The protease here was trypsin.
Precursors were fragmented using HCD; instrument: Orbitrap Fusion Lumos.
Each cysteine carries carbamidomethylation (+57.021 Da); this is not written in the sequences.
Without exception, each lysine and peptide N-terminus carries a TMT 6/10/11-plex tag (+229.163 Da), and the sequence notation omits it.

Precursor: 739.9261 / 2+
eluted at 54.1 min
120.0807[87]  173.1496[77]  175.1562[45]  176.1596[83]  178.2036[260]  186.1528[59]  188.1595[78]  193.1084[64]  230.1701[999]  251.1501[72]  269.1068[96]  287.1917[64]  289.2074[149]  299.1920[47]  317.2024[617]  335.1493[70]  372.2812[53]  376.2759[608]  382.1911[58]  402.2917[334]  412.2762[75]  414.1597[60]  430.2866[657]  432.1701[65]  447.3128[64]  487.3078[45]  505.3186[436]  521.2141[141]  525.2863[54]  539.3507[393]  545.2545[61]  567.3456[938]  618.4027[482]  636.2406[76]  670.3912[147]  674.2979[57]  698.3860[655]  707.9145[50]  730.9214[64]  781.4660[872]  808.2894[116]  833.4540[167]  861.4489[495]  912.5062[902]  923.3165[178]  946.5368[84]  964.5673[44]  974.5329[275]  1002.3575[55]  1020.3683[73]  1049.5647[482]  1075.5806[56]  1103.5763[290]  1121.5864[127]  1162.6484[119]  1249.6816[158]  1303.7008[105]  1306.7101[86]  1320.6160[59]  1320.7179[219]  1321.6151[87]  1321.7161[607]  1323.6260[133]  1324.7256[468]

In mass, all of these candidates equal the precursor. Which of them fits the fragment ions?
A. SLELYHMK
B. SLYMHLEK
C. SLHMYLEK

The peptide is SLHMYLEK (C).

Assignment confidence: 99%
Ions assigned: whole tag = 230.1701 | internal LH = 251.1501 | internal HM = 269.1068 | a1 = 289.2074 | b1 = 317.2024 | y1 = 376.2759 | internal LHM = 382.1911 | a2 = 402.2917 | b2-H2O = 412.2762 | b2 = 430.2866 | internal HMY = 432.1701 | y2-H2O = 487.3078 | y2 = 505.3186 | y6++ = 525.2863 | a3 = 539.3507 | internal LHMY = 545.2545 | b3 = 567.3456 | y3 = 618.4027 | a4 = 670.3912 | b4 = 698.3860 | prec-H2O++ = 730.9214 | y4 = 781.4660 | a5 = 833.4540 | b5 = 861.4489 | y5 = 912.5062 | a6 = 946.5368 | b6 = 974.5329 | y6 = 1049.5647 | a7 = 1075.5806 | b7 = 1103.5763 | y7 = 1162.6484